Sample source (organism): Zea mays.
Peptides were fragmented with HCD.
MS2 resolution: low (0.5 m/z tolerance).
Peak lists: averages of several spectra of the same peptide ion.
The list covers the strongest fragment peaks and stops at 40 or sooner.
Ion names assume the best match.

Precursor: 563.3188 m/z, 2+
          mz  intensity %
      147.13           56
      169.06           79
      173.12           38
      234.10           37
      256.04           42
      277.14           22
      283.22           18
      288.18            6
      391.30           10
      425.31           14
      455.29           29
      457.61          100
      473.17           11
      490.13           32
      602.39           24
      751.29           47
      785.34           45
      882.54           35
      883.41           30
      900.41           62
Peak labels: 147.13 = y1; 785.34 = y7
Plausible peptides:
#1 LLNLAFYSGK 0.60